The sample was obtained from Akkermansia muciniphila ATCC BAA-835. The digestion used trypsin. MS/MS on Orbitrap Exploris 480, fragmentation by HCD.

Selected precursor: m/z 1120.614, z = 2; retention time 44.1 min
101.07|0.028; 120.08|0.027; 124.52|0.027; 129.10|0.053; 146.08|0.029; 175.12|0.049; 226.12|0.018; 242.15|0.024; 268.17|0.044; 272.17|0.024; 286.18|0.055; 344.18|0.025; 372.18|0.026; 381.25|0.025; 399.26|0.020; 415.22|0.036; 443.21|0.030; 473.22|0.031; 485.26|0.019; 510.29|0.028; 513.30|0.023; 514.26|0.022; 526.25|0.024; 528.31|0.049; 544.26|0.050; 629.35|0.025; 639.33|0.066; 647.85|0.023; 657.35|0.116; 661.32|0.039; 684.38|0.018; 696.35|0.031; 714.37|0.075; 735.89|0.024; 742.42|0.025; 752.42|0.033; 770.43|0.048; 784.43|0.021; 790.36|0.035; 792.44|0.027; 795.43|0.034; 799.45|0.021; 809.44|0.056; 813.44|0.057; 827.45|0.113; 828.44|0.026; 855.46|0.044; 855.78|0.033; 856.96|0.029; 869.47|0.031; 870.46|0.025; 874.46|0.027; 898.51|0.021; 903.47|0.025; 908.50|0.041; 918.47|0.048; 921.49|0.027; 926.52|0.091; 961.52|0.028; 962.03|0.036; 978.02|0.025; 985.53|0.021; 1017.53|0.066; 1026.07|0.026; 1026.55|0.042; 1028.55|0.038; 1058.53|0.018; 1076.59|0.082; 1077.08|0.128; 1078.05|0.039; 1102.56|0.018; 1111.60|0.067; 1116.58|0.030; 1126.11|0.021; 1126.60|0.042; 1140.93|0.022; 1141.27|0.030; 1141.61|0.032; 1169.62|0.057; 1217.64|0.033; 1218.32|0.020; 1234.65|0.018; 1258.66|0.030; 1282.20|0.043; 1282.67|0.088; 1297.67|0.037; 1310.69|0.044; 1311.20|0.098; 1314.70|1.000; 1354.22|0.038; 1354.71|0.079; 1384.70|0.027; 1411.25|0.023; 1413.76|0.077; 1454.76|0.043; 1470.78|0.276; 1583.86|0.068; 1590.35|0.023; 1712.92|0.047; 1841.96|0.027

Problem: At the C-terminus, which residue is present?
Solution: Arginine (R).

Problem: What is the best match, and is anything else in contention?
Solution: IATLEELGVPTVVKEFAHMR
ID confidence: very strong, 99%

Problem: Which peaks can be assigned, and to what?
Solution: Imm-F = 120.08, y1 = 175.12, b3-H2O = 268.17, b3 = 286.18, TLE internal = 344.18, LEE internal = 372.18, b4-H2O = 381.25, b4 = 399.26, ATLE internal = 415.22, y3 = 443.21, TLEE internal = 473.22, LEEL internal = 485.26, b5-H2O = 510.29, y4 = 514.26, b5 = 528.31, a6 = 629.35, b6-H2O = 639.33, b6 = 657.35, y5 = 661.32, y13²⁺ = 735.89, b7-H2O = 752.42, b7 = 770.43, y6 = 790.36, y14²⁺ = 792.44, b8-H2O = 809.44, b8 = 827.45, b16-NH3²⁺ = 855.46, y15²⁺ = 856.96, b9-H2O = 908.50, y7 = 918.47, y16²⁺ = 921.49, b9 = 926.52, y17²⁺ = 978.02, y8 = 1017.53, y18²⁺ = 1028.55, precursor-H2O²⁺ = 1111.60, y9 = 1116.58, y10 = 1217.64, y11-NH3 = 1297.67, y11 = 1314.70, y12 = 1413.76, y13 = 1470.78, y14 = 1583.86, y15 = 1712.92, y16 = 1841.96

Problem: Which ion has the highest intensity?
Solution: mz=1314.70; ion=y11; description=the last 11 residues (PTVVKEFAHMR), charge 1+

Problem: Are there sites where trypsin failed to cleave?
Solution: Missed cleavage count: 1; located after K14.

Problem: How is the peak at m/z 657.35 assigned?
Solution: The ion at m/z 657.35 is b6, corresponding to the first 6 residues (IATLEE), charge 1+.

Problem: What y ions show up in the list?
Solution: y1, y3, y4, y5, y6, y7, y8, y9, y10, y11, y12, y13, y14, y15, y16, y17 and y18.